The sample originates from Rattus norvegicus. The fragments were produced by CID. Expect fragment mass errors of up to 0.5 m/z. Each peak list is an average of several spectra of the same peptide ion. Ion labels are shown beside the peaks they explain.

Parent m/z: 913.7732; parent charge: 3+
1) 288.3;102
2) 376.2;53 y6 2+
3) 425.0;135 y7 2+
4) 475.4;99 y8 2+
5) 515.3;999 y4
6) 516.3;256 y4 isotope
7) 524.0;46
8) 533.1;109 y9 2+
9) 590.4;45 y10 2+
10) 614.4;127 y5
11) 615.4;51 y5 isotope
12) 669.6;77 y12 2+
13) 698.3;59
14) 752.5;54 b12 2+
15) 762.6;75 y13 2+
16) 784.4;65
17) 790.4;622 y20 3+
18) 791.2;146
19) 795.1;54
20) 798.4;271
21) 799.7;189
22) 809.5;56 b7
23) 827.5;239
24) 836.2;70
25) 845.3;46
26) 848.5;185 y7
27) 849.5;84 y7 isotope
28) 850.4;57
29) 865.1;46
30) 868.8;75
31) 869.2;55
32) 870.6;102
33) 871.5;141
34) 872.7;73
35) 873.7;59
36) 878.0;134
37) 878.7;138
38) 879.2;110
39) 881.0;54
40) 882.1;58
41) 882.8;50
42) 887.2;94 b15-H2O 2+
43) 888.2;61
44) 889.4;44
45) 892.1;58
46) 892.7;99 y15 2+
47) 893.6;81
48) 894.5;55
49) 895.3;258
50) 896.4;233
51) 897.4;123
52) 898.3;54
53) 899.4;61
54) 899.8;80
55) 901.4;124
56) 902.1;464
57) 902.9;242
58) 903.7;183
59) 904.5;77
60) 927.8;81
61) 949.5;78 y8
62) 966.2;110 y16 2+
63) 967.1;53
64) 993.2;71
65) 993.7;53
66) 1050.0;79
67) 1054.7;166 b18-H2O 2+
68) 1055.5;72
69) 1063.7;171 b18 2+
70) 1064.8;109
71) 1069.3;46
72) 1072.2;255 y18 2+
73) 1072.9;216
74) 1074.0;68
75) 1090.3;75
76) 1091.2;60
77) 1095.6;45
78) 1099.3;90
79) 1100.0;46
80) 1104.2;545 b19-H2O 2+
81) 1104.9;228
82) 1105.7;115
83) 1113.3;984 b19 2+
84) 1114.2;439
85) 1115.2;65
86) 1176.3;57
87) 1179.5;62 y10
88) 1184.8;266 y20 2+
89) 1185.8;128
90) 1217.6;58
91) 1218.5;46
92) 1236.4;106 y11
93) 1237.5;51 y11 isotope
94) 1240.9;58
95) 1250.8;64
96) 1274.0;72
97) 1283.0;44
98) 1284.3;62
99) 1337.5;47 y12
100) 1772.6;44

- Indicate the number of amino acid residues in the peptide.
  The peptide has 23 residues.

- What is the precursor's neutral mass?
  The calculation (m/z − 1.00728) × 3 returns 2738.298 Da.

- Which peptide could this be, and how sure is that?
  EIEPKPDFIFWTGDDTPHVPNER
Posterior probability: 99%

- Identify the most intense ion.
  The peak at m/z 515.3 belongs to y4, i.e. the last 4 residues (PNER), charge 1+.

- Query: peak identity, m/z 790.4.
  The identity of the m/z 790.4 peak is y20 3+: the last 20 residues (PKPDFIFWTGDDTPHVPNER), charge 3+.

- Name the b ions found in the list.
  b7, b12, b18 and b19.

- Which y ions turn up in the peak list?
  y4, y5, y6, y7, y8, y9, y10, y11, y12, y13, y15, y16, y18 and y20.